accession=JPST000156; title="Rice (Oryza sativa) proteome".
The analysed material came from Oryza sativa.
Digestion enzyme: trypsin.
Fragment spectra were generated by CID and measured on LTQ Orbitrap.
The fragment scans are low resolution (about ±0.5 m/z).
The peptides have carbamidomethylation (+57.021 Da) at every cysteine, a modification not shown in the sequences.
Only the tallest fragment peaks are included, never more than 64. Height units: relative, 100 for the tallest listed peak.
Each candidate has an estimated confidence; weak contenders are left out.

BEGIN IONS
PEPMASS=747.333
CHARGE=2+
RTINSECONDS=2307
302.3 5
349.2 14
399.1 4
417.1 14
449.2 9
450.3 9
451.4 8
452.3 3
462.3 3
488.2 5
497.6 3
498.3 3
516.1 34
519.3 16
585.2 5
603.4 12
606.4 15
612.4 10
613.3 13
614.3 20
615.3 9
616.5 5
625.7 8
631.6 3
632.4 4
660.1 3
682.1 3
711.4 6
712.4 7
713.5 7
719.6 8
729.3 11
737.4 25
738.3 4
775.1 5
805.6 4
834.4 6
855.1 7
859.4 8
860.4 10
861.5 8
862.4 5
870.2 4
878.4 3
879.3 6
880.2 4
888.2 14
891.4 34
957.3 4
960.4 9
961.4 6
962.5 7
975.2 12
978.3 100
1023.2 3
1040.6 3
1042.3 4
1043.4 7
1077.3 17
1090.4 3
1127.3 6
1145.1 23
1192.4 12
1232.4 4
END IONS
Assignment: DDADVSGDLSGLSDK, very high, 99%
Calculated monoisotopic mass: 1492.6529 Da; Share of listed intensity explained: 57%; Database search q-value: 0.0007; Precursor neutral mass: 1492.651 Da; Residues the ladder does not order: D1-A3, D14-K15
Annotated peaks: y3 at 349.2; b4-H2O at 399.1; b4 at 417.1; y4 at 462.3; a5 at 488.2; b5-H2O at 498.3; b5 at 516.1; y5 at 519.3; b6-H2O at 585.2; b6 at 603.4; y6 at 606.4; b7 at 660.1; y7 at 719.6; b8 at 775.1; y8 at 834.4; b9-H2O at 870.2; b9 at 888.2; y9 at 891.4; b10-H2O at 957.3; y10-H2O at 960.4; b10 at 975.2; y10 at 978.3; y11 at 1077.3; b12-H2O at 1127.3; y12 at 1192.4; b13 at 1232.4